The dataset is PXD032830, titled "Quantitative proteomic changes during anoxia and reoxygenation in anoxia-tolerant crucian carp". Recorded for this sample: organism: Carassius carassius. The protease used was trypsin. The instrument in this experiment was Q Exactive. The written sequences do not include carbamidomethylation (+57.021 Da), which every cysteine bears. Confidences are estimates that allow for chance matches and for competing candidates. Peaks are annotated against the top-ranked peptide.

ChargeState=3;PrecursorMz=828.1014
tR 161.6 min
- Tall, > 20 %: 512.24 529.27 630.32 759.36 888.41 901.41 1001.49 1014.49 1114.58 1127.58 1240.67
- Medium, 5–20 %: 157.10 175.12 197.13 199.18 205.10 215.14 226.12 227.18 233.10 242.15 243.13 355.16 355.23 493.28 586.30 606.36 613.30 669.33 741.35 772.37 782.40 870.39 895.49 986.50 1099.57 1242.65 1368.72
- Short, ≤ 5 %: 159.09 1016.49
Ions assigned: 888.41 (y(7)), 1001.49 (y(8)), 1127.58 (b(10)), 529.27 (y(4)), 759.36 (y(6)), 630.32 (y(5)), 1014.49 (b(9)), 1114.58 (y(9)), 1240.67 (b(11)), 901.41 (b(8)), 512.24 (y(4)-NH3), 175.12 (y(1)), 870.39 (y(7)-H2O), 242.15 (internal LQ), 205.10 (a(2)), 226.12 (internal PQ), 1368.72 (b(12)), 741.35 (y(6)-H2O), 243.13 (internal EL), 199.18 (internal LL-CO), 355.16 (internal PQE), 227.18 (internal LL), 215.14 (internal TL), 233.10 (b(2)), 355.23 (internal LLQ), 493.28 (internal LHEL), 772.37 (b(7)), 197.13 (internal TL-H2O), 986.50 (a(9)), 613.30 (y(5)-NH3)
Peptide matches:
1) TMSTTLHELLLQLLEETPQER | 0.99
Formula: C107H180N28O37S
Calculated monoisotopic mass: 2481.2785 Da
Intensity explained: 89%
Cleavages seen: 13 of 20
Measured neutral mass: 2481.282 Da